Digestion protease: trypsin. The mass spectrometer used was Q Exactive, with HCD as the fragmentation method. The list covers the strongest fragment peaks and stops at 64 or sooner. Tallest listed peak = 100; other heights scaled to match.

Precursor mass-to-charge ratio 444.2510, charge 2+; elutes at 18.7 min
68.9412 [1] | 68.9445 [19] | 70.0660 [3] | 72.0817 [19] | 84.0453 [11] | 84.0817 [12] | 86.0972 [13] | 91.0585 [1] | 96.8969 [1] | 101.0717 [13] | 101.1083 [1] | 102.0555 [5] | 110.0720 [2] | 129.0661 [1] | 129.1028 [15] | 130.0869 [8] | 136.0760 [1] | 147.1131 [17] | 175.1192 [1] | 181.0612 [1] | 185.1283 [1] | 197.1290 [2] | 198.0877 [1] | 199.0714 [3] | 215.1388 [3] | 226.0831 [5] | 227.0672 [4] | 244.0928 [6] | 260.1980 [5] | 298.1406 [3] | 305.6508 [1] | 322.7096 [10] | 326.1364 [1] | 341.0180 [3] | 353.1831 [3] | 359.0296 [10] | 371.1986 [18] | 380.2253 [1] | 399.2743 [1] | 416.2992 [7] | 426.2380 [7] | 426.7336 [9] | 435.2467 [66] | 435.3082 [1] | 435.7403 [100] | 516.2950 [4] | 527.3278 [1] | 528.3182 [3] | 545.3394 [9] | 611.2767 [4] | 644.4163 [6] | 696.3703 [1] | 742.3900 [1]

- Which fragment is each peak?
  [(147.1131, "y1+ +K"), (260.1980, "y2+ +L"), (416.2992, "y3+ +R"), (545.3394, "y4+ +E"), (644.4163, "y5+ +V"), (322.7096, "y5++"), (380.2253, "y6++ +D"), (244.0928, "b2+ +QD"), (371.1986, "b6++"), (129.1028, "y1-H2O+"), (130.0869, "y1-NH3+"), (399.2743, "y3-NH3+"), (527.3278, "y4-H2O+"), (528.3182, "y4-NH3+"), (226.0831, "b2-H2O+"), (227.0672, "b2-NH3+"), (326.1364, "b3-NH3+"), (611.2767, "b5-NH3+"), (305.6508, "b5-H2O++"), (101.0717, "a1+"), (435.2467, "precursor-H2O++"), (435.7403, "precursor-NH3++"), (72.0817, "imm. V"), (84.0453, "imm. E-H2O"), (84.0817, "imm. K-NH3"), (86.0972, "imm. L/I"), (101.1083, "imm. K"), (102.0555, "imm. E")]

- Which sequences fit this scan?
  QDVERLK, 99%

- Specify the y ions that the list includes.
  y1, y2, y3, y4, y5 and y6.

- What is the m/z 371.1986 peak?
  m/z 371.1986: b6++, the first 6 residues (QDVERL), charge 2+.

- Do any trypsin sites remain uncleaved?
  Cleavage did not occur after R5; the total is 1.

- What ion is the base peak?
  The ion precursor-NH3++ gives the peak at m/z 435.7403; it corresponds to the whole peptide after loss of ammonia.